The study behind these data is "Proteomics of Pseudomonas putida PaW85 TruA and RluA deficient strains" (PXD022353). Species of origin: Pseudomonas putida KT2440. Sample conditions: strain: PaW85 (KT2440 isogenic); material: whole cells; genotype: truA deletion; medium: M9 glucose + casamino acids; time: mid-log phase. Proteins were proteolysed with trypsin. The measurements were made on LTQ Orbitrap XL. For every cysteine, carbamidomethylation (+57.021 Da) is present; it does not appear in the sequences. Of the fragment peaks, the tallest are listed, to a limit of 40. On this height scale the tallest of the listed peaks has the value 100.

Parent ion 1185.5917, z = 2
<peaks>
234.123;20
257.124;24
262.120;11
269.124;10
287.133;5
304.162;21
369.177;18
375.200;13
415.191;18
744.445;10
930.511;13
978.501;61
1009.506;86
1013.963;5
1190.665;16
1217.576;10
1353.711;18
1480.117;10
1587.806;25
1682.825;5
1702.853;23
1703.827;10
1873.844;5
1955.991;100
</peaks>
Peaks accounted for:
ion	m/z
int. QQ	257.124
b3-18	269.124
b3	287.133
int. PGVD	369.177
b4	415.191
y6	744.445
y8	930.511
y17^2+	978.501
y10	1190.665
y11	1353.711
y13	1587.806
y14	1702.853
y17	1955.991
Ranking:
1. ASQQPGVDSFYFLADYHALIK [very likely, 90%]
Modified residues: none | Molecular formula: C111H160N26O32 | Theoretical neutral mass: 2369.1692 Da | Error: -0.1 ppm | Backbone bonds with an ion: 8 of 20 | Measured neutral mass: 2369.169 Da | Order not shown by the fragments: A1-Q3, P5-V7, S9-F10, F12-L13, A14-D15, Y16-K21